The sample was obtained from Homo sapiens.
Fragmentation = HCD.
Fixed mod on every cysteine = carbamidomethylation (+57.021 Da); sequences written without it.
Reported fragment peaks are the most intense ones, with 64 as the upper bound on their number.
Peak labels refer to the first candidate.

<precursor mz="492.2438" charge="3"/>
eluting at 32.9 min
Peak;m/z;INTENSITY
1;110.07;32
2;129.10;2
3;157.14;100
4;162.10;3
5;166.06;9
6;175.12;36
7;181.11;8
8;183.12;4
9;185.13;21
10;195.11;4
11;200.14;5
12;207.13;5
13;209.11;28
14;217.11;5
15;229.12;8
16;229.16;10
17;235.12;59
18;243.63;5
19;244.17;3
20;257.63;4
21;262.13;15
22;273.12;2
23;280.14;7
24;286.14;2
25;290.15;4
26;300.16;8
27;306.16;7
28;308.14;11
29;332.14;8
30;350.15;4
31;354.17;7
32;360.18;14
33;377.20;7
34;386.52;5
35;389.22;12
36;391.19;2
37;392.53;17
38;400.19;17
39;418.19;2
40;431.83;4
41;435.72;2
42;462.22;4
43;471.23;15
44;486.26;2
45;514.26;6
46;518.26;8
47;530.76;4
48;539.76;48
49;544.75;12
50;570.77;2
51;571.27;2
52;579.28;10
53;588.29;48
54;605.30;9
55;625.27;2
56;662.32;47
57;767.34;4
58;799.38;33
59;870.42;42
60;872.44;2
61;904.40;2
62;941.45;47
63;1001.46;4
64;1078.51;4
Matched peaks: 175.12 y1 +R, 290.15 y2 +D, 389.22 y3 +V, 518.26 y4 +E, 662.32 y6 +GS, 799.38 y7 +H, 400.19 y7++, 941.45 y9 +AA, 471.23 y9++, 1078.51 y10 +H, 539.76 y10++, 588.29 y11++ +P, 392.53 y11+++, 185.13 b2 +AI, 300.16 b3 +D, 435.72 b9++, 273.12 y2-NH3, 391.19 y7-H2O++, 462.22 y9-H2O++, 530.76 y10-H2O++, 579.28 y11-H2O++, 157.14 a2, 181.11 int(HA-CO), 207.13 int(PH-CO), 209.11 int(HA), 229.12 int(ID), 235.12 int(PH), 280.14 int(HAA), 306.16 int(PHA), 350.15 int(DPH), 377.20 int(PHAA), 514.26 int(PHAAH), 110.07 H immonium
Sequence: AIDPHAAHGSEVDR (0.99)
Chemical formula: C61H95N21O22 | Precursor mass error: +9.2 ppm | Share of listed intensity explained: 76% | Bonds covered: 11 of 13 | Protein: Glutamate-rich protein 6 (ERICH6, Q7L0X2) | Protein positions: 324-337 | Order taken from the database: A1-I2